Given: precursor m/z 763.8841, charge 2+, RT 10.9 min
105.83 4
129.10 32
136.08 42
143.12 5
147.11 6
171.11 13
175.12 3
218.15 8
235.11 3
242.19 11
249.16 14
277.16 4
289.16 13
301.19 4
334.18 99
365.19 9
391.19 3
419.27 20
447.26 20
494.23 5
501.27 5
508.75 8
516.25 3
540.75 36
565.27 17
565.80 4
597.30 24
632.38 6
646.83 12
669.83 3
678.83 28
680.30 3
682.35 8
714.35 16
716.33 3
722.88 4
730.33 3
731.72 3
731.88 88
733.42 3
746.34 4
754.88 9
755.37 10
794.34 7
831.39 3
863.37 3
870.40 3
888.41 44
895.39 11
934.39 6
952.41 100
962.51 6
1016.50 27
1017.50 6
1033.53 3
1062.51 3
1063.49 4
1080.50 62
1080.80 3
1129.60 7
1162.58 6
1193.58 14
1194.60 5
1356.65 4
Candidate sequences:
* VAYIKGTNDAEM(ox)AK 99%
Formula: C65H107N17O23S
Bond coverage: 13 of 13
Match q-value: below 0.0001
Source protein: Porin (DVU_0799, Q72DY0)
Location: 380-393
Residues the ladder does not order: none
Annotated peaks: 147.11: y1, 218.15: y2, 365.19: y3, 494.23: y4, 565.27: y5, 680.30: y6, 794.34: y7, 895.39: y8, 952.41: y9, 1080.50: y10, 540.75: y10(2+), 1193.58: y11, 597.30: y11(2+), 1356.65: y12, 678.83: y12(2+), 714.35: y13(2+), 171.11: b2, 334.18: b3, 447.26: b4, 632.38: b6, 733.42: b7, 962.51: b9, 1033.53: b10, 1162.58: b11, 129.10: y1-H2O, 301.19: y3-CH4SO, 501.27: y5-CH4SO, 730.33: y7-CH4SO, 888.41: y9-CH4SO, 934.39: y9-H2O, 646.83: y12-CH4SO(2+), 669.83: y12-H2O(2+), 682.35: y13-CH4SO(2+), 1016.50: b10-NH3, 508.75: b10-NH3(2+), 143.12: a2, 419.27: a4, 731.88: p-CH4SO(2+), 754.88: p-H2O(2+), 755.37: p-NH3(2+), 235.11: int. AY, 242.19: int. IK, 249.16: int. YI-CO, 277.16: int. YI, 136.08: imm. Y

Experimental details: The study covers Nitratidesulfovibrio vulgaris str. Hildenborough and Methanococcus maripaludis S2. Protease: trypsin. Mass spectrometer Orbitrap Exploris 480, fragmentation HCD.